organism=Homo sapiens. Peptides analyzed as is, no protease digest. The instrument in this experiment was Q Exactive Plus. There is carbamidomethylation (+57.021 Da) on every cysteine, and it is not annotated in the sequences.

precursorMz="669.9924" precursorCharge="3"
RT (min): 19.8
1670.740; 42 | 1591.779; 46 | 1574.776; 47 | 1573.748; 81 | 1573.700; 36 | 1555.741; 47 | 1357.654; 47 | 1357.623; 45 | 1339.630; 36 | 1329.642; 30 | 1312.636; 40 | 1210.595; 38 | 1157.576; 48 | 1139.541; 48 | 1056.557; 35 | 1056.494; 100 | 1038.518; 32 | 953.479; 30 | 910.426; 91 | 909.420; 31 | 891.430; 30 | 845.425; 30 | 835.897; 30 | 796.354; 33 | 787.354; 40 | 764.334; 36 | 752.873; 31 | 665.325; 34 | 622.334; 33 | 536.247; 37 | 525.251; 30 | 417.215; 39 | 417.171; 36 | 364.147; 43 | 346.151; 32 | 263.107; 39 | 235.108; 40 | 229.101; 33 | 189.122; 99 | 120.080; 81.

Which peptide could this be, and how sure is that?
FDTASTGKTFPGFFSPMLG [confident]

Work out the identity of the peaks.
120.08 -> imm(F), 189.12 -> y2, 229.10 -> PM internal, 235.11 -> a2, 263.11 -> b2, 346.15 -> b3-H2O, 364.15 -> b3, 417.17 -> b4-H2O, 417.22 -> y4, 536.25 -> PGFFS internal, 752.87 -> b14²⁺, 787.35 -> b15-H2O²⁺, 796.35 -> b15²⁺, 835.90 -> b16-H2O²⁺, 891.43 -> b9-H2O, 909.42 -> b9, 910.43 -> b17²⁺, 1038.52 -> b10-H2O, 1056.49 -> b10, 1210.60 -> b12, 1329.64 -> a13, 1339.63 -> b13-H2O, 1357.65 -> b13, 1555.74 -> y15-H2O, 1573.75 -> y15, 1574.78 -> b15-NH3, 1591.78 -> b15, 1670.74 -> b16-H2O

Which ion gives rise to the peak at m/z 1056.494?
m/z 1056.494 is due to b10, that is, the first 10 residues (FDTASTGKTF), charge 1+.

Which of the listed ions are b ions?
b2, b3, b9, b10, b12, b13, b14, b15 and b17.

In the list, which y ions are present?
y2, y4 and y15.